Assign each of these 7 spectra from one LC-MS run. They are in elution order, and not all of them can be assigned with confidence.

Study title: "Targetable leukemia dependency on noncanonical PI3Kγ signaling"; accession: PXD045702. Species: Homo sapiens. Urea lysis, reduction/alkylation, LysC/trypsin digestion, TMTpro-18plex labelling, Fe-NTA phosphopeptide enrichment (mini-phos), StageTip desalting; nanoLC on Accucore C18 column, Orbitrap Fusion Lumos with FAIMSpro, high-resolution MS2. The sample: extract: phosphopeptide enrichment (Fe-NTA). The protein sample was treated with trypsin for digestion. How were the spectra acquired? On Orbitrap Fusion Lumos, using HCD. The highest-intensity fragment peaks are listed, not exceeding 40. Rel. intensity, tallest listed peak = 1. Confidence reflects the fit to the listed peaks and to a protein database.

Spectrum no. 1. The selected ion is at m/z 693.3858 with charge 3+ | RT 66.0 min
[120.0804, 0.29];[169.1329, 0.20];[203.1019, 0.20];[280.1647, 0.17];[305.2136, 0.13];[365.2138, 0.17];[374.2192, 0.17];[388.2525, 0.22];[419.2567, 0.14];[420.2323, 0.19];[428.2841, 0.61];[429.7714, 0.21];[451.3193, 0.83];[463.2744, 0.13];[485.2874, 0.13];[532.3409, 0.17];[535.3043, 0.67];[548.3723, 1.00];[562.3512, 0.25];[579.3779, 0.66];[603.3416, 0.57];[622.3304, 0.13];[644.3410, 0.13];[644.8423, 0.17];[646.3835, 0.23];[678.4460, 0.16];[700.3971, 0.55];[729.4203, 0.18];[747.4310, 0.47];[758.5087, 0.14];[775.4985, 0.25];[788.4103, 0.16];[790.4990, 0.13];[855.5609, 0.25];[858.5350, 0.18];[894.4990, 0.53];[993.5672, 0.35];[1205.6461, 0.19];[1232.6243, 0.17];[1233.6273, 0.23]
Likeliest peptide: [TMTpro]-SQT[Phospho]PPGVATPPIPK[TMTpro]
How sure: fairly high
Alternatives: n/a
Fragment matches:
[120.0804, 0.29] [none];[169.1329, 0.20] [none];[203.1019, 0.20] [none];[280.1647, 0.17] [none];[305.2136, 0.13] [cleaved tag];[365.2138, 0.17] [none];[374.2192, 0.17] [none];[388.2525, 0.22] [none];[419.2567, 0.14] [none];[420.2323, 0.19] [none];[428.2841, 0.61] [y5^2+];[429.7714, 0.21] [none];[451.3193, 0.83] [y1];[463.2744, 0.13] [none];[485.2874, 0.13] [none];[532.3409, 0.17] [none];[535.3043, 0.67] [none];[548.3723, 1.00] [y2];[562.3512, 0.25] [none];[579.3779, 0.66] [none];[603.3416, 0.57] [b3-H3PO4];[622.3304, 0.13] [none];[644.3410, 0.13] [none];[644.8423, 0.17] [none];[646.3835, 0.23] [none];[678.4460, 0.16] [none];[700.3971, 0.55] [b4-H3PO4];[729.4203, 0.18] [none];[747.4310, 0.47] [none];[758.5087, 0.14] [y4];[775.4985, 0.25] [none];[788.4103, 0.16] [none];[790.4990, 0.13] [none];[855.5609, 0.25] [y5];[858.5350, 0.18] [none];[894.4990, 0.53] [none];[993.5672, 0.35] [none];[1205.6461, 0.19] [none];[1232.6243, 0.17] [none];[1233.6273, 0.23] [none]

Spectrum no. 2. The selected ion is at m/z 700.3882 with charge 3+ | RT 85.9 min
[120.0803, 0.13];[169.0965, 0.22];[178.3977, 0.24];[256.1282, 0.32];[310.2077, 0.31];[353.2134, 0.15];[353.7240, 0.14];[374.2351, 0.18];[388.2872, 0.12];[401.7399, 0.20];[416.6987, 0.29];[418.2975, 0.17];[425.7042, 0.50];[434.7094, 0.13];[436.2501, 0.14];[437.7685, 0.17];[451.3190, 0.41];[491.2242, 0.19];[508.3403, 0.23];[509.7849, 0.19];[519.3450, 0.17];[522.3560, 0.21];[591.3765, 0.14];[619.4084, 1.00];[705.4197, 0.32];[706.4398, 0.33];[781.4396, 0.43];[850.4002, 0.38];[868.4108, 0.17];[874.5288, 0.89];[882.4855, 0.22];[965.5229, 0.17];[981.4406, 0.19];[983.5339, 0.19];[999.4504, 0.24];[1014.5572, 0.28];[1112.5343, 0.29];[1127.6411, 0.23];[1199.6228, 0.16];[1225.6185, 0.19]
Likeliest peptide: [TMTpro]-S[Phospho]PPTTMLLPASPAK[TMTpro]
How sure: high
Alternatives: n/a
Fragment matches:
[120.0803, 0.13] [none];[169.0965, 0.22] [int PA];[178.3977, 0.24] [none];[256.1282, 0.32] [int PAS];[310.2077, 0.31] [y3^2+];[353.2134, 0.15] [none];[353.7240, 0.14] [y4^2+];[374.2351, 0.18] [none];[388.2872, 0.12] [none];[401.7399, 0.20] [none];[416.6987, 0.29] [none];[418.2975, 0.17] [none];[425.7042, 0.50] [none];[434.7094, 0.13] [none];[436.2501, 0.14] [none];[437.7685, 0.17] [y6^2+];[451.3190, 0.41] [y1];[491.2242, 0.19] [none];[508.3403, 0.23] [none];[509.7849, 0.19] [none];[519.3450, 0.17] [none];[522.3560, 0.21] [y2];[591.3765, 0.14] [none];[619.4084, 1.00] [y3];[705.4197, 0.32] [none];[706.4398, 0.33] [y4];[781.4396, 0.43] [none];[850.4002, 0.38] [b5-H2O];[868.4108, 0.17] [b5];[874.5288, 0.89] [y6];[882.4855, 0.22] [none];[965.5229, 0.17] [none];[981.4406, 0.19] [b6-H2O];[983.5339, 0.19] [none];[999.4504, 0.24] [b6];[1014.5572, 0.28] [b7-H3PO4];[1112.5343, 0.29] [b7];[1127.6411, 0.23] [b8-H3PO4];[1199.6228, 0.16] [none];[1225.6185, 0.19] [b8]

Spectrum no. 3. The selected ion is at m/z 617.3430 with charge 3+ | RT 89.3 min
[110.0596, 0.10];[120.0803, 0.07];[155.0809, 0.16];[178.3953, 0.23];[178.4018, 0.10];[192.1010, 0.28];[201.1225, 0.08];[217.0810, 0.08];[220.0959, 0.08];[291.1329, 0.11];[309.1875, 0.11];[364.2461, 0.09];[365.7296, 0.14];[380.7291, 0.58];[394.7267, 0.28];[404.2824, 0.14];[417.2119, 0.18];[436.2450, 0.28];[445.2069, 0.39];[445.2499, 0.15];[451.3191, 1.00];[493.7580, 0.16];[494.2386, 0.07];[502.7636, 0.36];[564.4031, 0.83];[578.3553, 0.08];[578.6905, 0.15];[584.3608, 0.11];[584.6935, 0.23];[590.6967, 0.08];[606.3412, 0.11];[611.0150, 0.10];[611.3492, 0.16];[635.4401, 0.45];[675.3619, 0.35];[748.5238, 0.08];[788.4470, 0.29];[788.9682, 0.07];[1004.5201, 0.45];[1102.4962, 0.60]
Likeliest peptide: [TMTpro]-VSDS[Phospho]LTDLALK[TMTpro]
How sure: fairly high
Alternatives: n/a
Fragment matches:
[110.0596, 0.10] [none];[120.0803, 0.07] [none];[155.0809, 0.16] [none];[178.3953, 0.23] [none];[178.4018, 0.10] [none];[192.1010, 0.28] [none];[201.1225, 0.08] [none];[217.0810, 0.08] [int TD];[220.0959, 0.08] [none];[291.1329, 0.11] [none];[309.1875, 0.11] [none];[364.2461, 0.09] [none];[365.7296, 0.14] [none];[380.7291, 0.58] [none];[394.7267, 0.28] [none];[404.2824, 0.14] [b1];[417.2119, 0.18] [none];[436.2450, 0.28] [none];[445.2069, 0.39] [none];[445.2499, 0.15] [none];[451.3191, 1.00] [y1];[493.7580, 0.16] [none];[494.2386, 0.07] [none];[502.7636, 0.36] [none];[564.4031, 0.83] [y2];[578.3553, 0.08] [none];[578.6905, 0.15] [none];[584.3608, 0.11] [none];[584.6935, 0.23] [none];[590.6967, 0.08] [none];[606.3412, 0.11] [b3];[611.0150, 0.10] [none];[611.3492, 0.16] [none];[635.4401, 0.45] [y3];[675.3619, 0.35] [b4-H3PO4];[748.5238, 0.08] [y4];[788.4470, 0.29] [b5-H3PO4];[788.9682, 0.07] [none];[1004.5201, 0.45] [b7-H3PO4];[1102.4962, 0.60] [b7]

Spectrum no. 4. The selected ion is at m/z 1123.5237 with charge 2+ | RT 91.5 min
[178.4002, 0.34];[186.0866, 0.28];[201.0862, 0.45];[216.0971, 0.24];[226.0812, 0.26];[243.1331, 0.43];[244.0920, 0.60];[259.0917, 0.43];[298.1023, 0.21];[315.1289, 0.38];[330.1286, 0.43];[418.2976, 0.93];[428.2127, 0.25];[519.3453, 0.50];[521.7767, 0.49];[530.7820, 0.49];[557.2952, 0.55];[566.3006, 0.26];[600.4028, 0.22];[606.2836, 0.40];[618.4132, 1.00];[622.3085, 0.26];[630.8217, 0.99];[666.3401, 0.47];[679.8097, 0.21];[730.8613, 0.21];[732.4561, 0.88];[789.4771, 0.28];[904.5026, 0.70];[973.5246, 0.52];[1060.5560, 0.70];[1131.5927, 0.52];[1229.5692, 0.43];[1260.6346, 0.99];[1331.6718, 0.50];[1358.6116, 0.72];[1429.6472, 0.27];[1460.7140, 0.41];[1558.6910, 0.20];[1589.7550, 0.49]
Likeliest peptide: [TMTpro]-ITVNGDS[Phospho]SAEAEELANEI
How sure: medium
Alternatives: [TMTpro]-ITVNGDSS[Phospho]AEAEELANEI [very low]
The doubt is over which residue is modified.
Fragment matches for the leading candidate:
[178.4002, 0.34] [none];[186.0866, 0.28] [int AN];[201.0862, 0.45] [int AE];[216.0971, 0.24] [int NE-CO];[226.0812, 0.26] [int NE-H2O];[243.1331, 0.43] [y2-H2O];[244.0920, 0.60] [int NE];[259.0917, 0.43] [int EE];[298.1023, 0.21] [none];[315.1289, 0.38] [int ANE];[330.1286, 0.43] [int EAE];[418.2976, 0.93] [b1];[428.2127, 0.25] [y4-H2O];[519.3453, 0.50] [b2];[521.7767, 0.49] [none];[530.7820, 0.49] [none];[557.2952, 0.55] [none];[566.3006, 0.26] [none];[600.4028, 0.22] [b3-H2O];[606.2836, 0.40] [none];[618.4132, 1.00] [b3];[622.3085, 0.26] [none];[630.8217, 0.99] [none];[666.3401, 0.47] [none];[679.8097, 0.21] [none];[730.8613, 0.21] [none];[732.4561, 0.88] [b4];[789.4771, 0.28] [b5];[904.5026, 0.70] [b6];[973.5246, 0.52] [b7-H3PO4];[1060.5560, 0.70] [b8-H3PO4];[1131.5927, 0.52] [b9-H3PO4];[1229.5692, 0.43] [b9];[1260.6346, 0.99] [b10-H3PO4];[1331.6718, 0.50] [b11-H3PO4];[1358.6116, 0.72] [b10];[1429.6472, 0.27] [b11];[1460.7140, 0.41] [b12-H3PO4];[1558.6910, 0.20] [b12];[1589.7550, 0.49] [b13-H3PO4]

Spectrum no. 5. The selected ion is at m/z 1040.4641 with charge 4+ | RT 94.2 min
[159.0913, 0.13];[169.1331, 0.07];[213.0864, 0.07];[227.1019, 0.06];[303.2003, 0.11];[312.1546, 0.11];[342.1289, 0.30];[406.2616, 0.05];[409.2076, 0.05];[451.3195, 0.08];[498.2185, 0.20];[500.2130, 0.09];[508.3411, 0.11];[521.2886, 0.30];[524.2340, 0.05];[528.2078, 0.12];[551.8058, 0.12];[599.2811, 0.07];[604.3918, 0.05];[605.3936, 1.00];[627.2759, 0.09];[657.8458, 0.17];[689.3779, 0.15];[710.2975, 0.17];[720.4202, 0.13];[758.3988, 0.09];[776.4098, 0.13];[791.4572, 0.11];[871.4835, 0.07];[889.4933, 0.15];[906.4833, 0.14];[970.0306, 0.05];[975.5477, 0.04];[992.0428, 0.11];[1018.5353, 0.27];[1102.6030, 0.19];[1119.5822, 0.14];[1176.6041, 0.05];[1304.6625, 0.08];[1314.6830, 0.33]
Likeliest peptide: [TMTpro]-TDPASLETGQDS[Phospho]EDDSGEPEDWVPDPVDADPGK[TMTpro]
How sure: low
Alternatives: [TMTpro]-TDPASLETGQDSEDDS[Phospho]GEPEDWVPDPVDADPGK[TMTpro] [low]
The doubt is over which residue is modified.
Fragment matches for the leading candidate:
[159.0913, 0.13] [imm(W)];[169.1331, 0.07] [none];[213.0864, 0.07] [int DP];[227.1019, 0.06] [int EP];[303.2003, 0.11] [y3^2+];[312.1546, 0.11] [int VPD];[342.1289, 0.30] [int PED];[406.2616, 0.05] [b1];[409.2076, 0.05] [int VPDP];[451.3195, 0.08] [y1];[498.2185, 0.20] [int PVDAD];[500.2130, 0.09] [none];[508.3411, 0.11] [y2];[521.2886, 0.30] [b2];[524.2340, 0.05] [int PDPVD];[528.2078, 0.12] [int PEDW];[551.8058, 0.12] [y8^2+];[599.2811, 0.07] [none];[604.3918, 0.05] [none];[605.3936, 1.00] [y3];[627.2759, 0.09] [int PEDWV];[657.8458, 0.17] [y10^2+];[689.3779, 0.15] [b4];[710.2975, 0.17] [none];[720.4202, 0.13] [y4];[758.3988, 0.09] [b5-H2O];[776.4098, 0.13] [b5];[791.4572, 0.11] [y5];[871.4835, 0.07] [b6-H2O];[889.4933, 0.15] [b6];[906.4833, 0.14] [y6];[970.0306, 0.05] [none];[975.5477, 0.04] [none];[992.0428, 0.11] [none];[1018.5353, 0.27] [b7];[1102.6030, 0.19] [y8];[1119.5822, 0.14] [b8];[1176.6041, 0.05] [b9];[1304.6625, 0.08] [b10];[1314.6830, 0.33] [y10]

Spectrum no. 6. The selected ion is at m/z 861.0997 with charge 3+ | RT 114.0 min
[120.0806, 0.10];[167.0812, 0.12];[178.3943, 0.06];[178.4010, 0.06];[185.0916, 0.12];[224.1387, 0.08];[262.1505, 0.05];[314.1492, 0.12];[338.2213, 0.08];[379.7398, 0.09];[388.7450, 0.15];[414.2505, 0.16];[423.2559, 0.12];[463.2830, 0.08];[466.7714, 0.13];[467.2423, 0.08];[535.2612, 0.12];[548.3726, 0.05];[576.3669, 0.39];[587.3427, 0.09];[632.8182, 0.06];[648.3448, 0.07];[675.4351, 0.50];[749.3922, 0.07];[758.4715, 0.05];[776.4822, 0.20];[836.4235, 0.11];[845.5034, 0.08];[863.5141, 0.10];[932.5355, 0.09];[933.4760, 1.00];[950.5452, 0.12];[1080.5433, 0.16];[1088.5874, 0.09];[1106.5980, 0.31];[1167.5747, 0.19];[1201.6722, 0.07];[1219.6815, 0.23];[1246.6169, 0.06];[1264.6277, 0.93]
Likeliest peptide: [TMTpro]-SALVTSSSS[Phospho]LPSFPSTLSWSR
How sure: low
Alternatives: [TMTpro]-SALVTSSS[Phospho]SLPSFPSTLSWSR [very low]; [TMTpro]-SALVTSS[Phospho]SSLPSFPSTLSWSR [very low]
The doubt is over which residue is modified.
Fragment matches for the leading candidate:
[120.0806, 0.10] [imm(F)];[167.0812, 0.12] [int PS-H2O];[178.3943, 0.06] [none];[178.4010, 0.06] [none];[185.0916, 0.12] [int PS];[224.1387, 0.08] [none];[262.1505, 0.05] [y2];[314.1492, 0.12] [none];[338.2213, 0.08] [none];[379.7398, 0.09] [none];[388.7450, 0.15] [none];[414.2505, 0.16] [none];[423.2559, 0.12] [none];[463.2830, 0.08] [b2];[466.7714, 0.13] [none];[467.2423, 0.08] [y8^2+];[535.2612, 0.12] [y4];[548.3726, 0.05] [a3];[576.3669, 0.39] [b3];[587.3427, 0.09] [none];[632.8182, 0.06] [y11^2+];[648.3448, 0.07] [y5];[675.4351, 0.50] [b4];[749.3922, 0.07] [y6];[758.4715, 0.05] [b5-H2O];[776.4822, 0.20] [b5];[836.4235, 0.11] [y7];[845.5034, 0.08] [b6-H2O];[863.5141, 0.10] [b6];[932.5355, 0.09] [b7-H2O];[933.4760, 1.00] [y8];[950.5452, 0.12] [b7];[1080.5433, 0.16] [y9];[1088.5874, 0.09] [none];[1106.5980, 0.31] [b9-H3PO4];[1167.5747, 0.19] [y10];[1201.6722, 0.07] [none];[1219.6815, 0.23] [b10-H3PO4];[1246.6169, 0.06] [y11-H2O];[1264.6277, 0.93] [y11]

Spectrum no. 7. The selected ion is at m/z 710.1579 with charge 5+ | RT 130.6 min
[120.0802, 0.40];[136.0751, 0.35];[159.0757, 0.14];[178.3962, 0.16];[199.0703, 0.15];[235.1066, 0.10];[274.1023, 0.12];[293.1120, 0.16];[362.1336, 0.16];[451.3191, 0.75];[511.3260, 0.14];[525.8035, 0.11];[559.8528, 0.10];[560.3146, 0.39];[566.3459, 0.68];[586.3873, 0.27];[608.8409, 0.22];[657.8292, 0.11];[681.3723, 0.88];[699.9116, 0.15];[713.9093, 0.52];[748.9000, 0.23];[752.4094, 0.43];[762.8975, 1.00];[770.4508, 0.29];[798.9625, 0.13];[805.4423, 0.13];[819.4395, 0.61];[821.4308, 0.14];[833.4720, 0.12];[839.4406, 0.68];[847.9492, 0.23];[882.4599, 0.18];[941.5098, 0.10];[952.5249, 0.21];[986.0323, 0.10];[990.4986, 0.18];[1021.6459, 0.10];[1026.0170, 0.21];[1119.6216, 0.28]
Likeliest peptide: [TMTpro]-VLS[Phospho]PLRS[Phospho]PPLIGSESAYESFLSADDK[TMTpro]
How sure: high
Alternatives: n/a
Fragment matches:
[120.0802, 0.40] [imm(F)];[136.0751, 0.35] [imm(Y)];[159.0757, 0.14] [int SA];[178.3962, 0.16] [none];[199.0703, 0.15] [none];[235.1066, 0.10] [int AY];[274.1023, 0.12] [int GSE];[293.1120, 0.16] [int YE];[362.1336, 0.16] [none];[451.3191, 0.75] [y1];[511.3260, 0.14] [none];[525.8035, 0.11] [b6^2+];[559.8528, 0.10] [none];[560.3146, 0.39] [b7-H3PO4^2+];[566.3459, 0.68] [y2];[586.3873, 0.27] [b3-H3PO4];[608.8409, 0.22] [b8-H3PO4^2+];[657.8292, 0.11] [b8^2+];[681.3723, 0.88] [y3];[699.9116, 0.15] [none];[713.9093, 0.52] [b10-H3PO4^2+];[748.9000, 0.23] [none];[752.4094, 0.43] [y4];[762.8975, 1.00] [b10^2+];[770.4508, 0.29] [b11-H3PO4^2+];[798.9625, 0.13] [b12-H3PO4^2+];[805.4423, 0.13] [none];[819.4395, 0.61] [b11^2+];[821.4308, 0.14] [y5-H2O];[833.4720, 0.12] [none];[839.4406, 0.68] [y5];[847.9492, 0.23] [b12^2+];[882.4599, 0.18] [b13-H2O^2+];[941.5098, 0.10] [none];[952.5249, 0.21] [y6];[986.0323, 0.10] [b16-H3PO4^2+];[990.4986, 0.18] [b15-H2O^2+];[1021.6459, 0.10] [none];[1026.0170, 0.21] [b16-H2O^2+];[1119.6216, 0.28] [b7-H3PO4]